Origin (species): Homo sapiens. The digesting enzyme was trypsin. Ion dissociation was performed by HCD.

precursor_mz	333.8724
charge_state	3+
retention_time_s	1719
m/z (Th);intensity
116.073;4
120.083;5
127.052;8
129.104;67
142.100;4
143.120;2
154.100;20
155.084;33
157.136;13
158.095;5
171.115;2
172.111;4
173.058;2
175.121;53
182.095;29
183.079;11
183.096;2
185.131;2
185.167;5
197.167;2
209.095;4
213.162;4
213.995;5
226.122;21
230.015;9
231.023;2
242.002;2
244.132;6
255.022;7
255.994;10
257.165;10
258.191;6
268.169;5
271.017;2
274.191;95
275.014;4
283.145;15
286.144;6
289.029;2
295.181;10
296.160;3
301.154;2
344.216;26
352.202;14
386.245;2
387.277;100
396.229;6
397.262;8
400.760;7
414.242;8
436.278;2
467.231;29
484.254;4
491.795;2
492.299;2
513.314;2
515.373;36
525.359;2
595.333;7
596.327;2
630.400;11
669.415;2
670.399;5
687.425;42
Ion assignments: 143.120 -> int(LG-CO), 157.136 -> int(AL-CO), 158.095 -> y1-NH3, 171.115 -> int(LG), 172.111 -> a2, 173.058 -> int(GD), 175.121 -> y1, 182.095 -> b2-H2O, 183.079 -> b2-NH3, 185.131 -> int(AL), 185.167 -> int(IV-CO), 213.162 -> int(IV), 244.132 -> int(DK), 257.165 -> y2-NH3, 258.191 -> y4++, 274.191 -> y2, 286.144 -> int(LGD), 295.181 -> b3-H2O, 301.154 -> int(GDK), 344.216 -> y6++, 352.202 -> b4-H2O, 387.277 -> y3, 400.760 -> y7++, 414.242 -> int(LGDK), 436.278 -> y8++, 467.231 -> b5-H2O, 515.373 -> y4, 595.333 -> b6-H2O, 630.400 -> y5, 669.415 -> y6-H2O, 670.399 -> y6-NH3, 687.425 -> y6
Possible peptides:
1. QALGDKIVR (0.99)
PTMs: none
Chemical formula: C43H78N14O13
Theoretical neutral mass: 998.5873 Da
Cleavages seen: 8 of 8
Protein: Ubiquitin carboxyl-terminal hydrolase 10 (USP10, Q14694)
Precursor neutral mass: 998.595 Da
Residues whose order the peaks leave open: none